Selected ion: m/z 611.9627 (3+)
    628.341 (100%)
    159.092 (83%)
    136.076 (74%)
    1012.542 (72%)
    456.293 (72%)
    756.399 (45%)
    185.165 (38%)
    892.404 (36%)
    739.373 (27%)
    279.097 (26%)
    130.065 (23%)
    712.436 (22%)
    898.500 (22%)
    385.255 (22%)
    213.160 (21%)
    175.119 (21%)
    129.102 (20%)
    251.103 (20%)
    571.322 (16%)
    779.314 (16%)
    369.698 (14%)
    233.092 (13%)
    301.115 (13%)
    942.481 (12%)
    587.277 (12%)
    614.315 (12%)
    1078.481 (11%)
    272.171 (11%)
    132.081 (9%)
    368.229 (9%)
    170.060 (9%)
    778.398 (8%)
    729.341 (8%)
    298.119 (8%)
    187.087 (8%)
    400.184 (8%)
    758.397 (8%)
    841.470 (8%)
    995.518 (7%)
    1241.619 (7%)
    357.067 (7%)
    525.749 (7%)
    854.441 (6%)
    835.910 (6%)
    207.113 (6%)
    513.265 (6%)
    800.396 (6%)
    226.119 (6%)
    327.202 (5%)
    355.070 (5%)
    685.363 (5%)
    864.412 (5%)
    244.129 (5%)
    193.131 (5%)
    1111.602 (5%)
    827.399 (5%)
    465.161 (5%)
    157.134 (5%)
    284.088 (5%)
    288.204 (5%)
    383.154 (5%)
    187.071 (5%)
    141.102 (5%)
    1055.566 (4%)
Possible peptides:
1. YDADKGELWQGDAPLR: confident
Monoisotopic mass: 1832.8693 Da
Precursor mass error: -1.7 ppm
Bond coverage: 13 of 15
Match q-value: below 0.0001
Protein match: Two component transcriptional regulator, winged helix family (Pden_2600, A1B593)
Location: 145-160
What each peak is: 175.119: y1+, 288.204: y2+, 385.255: y3+, 193.131: y3++, 456.293: y4+, 571.322: y5+, 628.341: y6+, 756.399: y7+, 942.481: y8+, 1055.566: y9+, 1241.619: y11+, 685.363: y12++, 778.398: y14++, 835.910: y15++, 279.097: b2+, 465.161: b4+, 779.314: b7+, 892.404: b8+, 1078.481: b9+, 368.229: y3-NH3+, 739.373: y7-NH3+, 369.698: y7-H2O++, 827.399: y15-NH3++, 251.103: a2+, 864.412: a8+, 187.071: internal DA, 244.129: internal DK, 301.115: internal QGD, 136.076: immonium Y, 159.092: immonium W
Likely interfering peptide: IVNGEVPEVLR/2 at m/z 612.85, with 213.160: b2+, 327.202: b3+, 513.265: b5+, 712.436: y6+, 898.500: y8+, 1012.542: y9+, 1111.602: y10+

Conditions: The sample analysed here came from Paracoccus denitrificans SD1. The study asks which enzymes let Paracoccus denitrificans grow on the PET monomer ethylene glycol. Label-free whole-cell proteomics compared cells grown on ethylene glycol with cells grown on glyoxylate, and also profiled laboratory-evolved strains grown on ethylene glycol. The sample: material: cells. The sample was digested using trypsin. The spectra come from Orbitrap Exploris 480, and fragmentation was by HCD.